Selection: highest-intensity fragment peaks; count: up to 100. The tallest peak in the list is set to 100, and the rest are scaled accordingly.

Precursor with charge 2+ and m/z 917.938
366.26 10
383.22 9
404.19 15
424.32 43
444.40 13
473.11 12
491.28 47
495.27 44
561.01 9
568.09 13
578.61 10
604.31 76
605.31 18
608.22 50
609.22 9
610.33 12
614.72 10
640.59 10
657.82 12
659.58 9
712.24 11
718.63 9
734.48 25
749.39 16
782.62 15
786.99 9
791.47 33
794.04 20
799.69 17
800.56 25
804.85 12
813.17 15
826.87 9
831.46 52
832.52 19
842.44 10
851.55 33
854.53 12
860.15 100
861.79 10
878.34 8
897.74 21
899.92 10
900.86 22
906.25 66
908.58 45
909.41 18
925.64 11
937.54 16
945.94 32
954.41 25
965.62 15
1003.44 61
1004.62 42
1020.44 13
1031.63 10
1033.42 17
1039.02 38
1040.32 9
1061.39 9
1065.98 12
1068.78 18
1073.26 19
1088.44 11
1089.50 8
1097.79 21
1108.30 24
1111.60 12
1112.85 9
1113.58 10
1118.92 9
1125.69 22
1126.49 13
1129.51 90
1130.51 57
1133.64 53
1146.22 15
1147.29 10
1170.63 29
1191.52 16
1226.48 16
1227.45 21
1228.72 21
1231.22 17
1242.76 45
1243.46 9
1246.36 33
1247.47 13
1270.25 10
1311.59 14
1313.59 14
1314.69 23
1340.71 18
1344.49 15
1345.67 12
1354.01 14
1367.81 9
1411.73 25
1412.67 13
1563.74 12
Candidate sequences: {"LPAAAALGS(+79.97)GDGGILSNDR": 0.99}
Chemical formula: C73H124N23O30P | Monoisotopic mass: 1833.8622 Da | Share of listed intensity explained: 43% | Bond coverage: 10 of 18
Fragment matches: 404.19 (y3) | 424.32 (b5) | 491.28 (y4) | 495.27 (b6) | 604.31 (y5) | 605.31 (y5 isotope) | 608.22 (b7) | 609.22 (b7 isotope) | 734.48 (b9-H3PO4) | 791.47 (b10-H3PO4) | 831.46 (y8) | 908.58 (precursor-H2O++) | 1003.44 (y10) | 1004.62 (y10 isotope) | 1020.44 (b13-H3PO4) | 1061.39 (b12) | 1129.51 (y12-H3PO4) | 1130.51 (y12-H3PO4 isotope) | 1133.64 (b14-H3PO4) | 1170.63 (y11) | 1227.45 (y12) | 1242.76 (y13-H3PO4) | 1313.59 (y14-H3PO4) | 1340.71 (y13) | 1411.73 (y14) | 1412.67 (y14 isotope)

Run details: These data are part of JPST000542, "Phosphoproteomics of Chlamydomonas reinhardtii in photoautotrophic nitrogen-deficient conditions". The digest was prepared with trypsin. Spectra were acquired on LTQ Orbitrap. Fragment masses are of low resolution, good to about 0.5 m/z.